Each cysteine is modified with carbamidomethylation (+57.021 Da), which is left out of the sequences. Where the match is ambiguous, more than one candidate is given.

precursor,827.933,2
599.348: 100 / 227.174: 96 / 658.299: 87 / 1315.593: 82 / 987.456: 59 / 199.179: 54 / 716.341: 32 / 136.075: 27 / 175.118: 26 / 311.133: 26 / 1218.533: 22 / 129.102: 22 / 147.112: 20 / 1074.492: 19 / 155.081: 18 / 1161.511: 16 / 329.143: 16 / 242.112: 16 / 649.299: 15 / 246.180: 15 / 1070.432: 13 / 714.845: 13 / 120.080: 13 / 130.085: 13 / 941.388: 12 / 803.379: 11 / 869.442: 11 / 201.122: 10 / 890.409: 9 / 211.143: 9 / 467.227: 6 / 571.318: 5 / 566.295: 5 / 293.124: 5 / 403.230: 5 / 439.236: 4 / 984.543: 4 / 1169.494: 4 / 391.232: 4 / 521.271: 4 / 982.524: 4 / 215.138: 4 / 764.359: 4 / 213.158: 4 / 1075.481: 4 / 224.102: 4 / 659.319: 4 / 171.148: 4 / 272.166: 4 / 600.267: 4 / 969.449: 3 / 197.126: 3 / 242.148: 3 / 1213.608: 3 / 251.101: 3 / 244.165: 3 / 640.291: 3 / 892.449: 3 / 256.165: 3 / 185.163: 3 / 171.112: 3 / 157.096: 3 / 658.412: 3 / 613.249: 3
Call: LLLPGSSPSSPEDEVK
Match probability: 99%
Molecular formula: C72H119N17O27
Precursor neutral mass: 1653.851 Da
Ions assigned: 129.102 (y1-18); 130.085 (y1-17); 147.112 (y1); 155.081 (int. PG); 199.179 (a2); 211.143 (int. LP); 224.102 (int. PGS-18); 227.174 (b2); 242.112 (int. PGS); 246.180 (y2); 329.143 (int. PGSS); 649.299 (y13-18^2+); 658.299 (y13^2+); 714.845 (y14^2+); 716.341 (y6); 803.379 (y7); 890.409 (y8); 969.449 (y9-18); 987.456 (y9); 1074.492 (y10); 1161.511 (y11); 1218.533 (y12); 1315.593 (y13)

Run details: The biological material was derived from Mus musculus. Sample details: treatment: proximity labeling with Lamp1 bait. The peptides result from digestion with trypsin. Instrument = Q Exactive; fragmentation = HCD.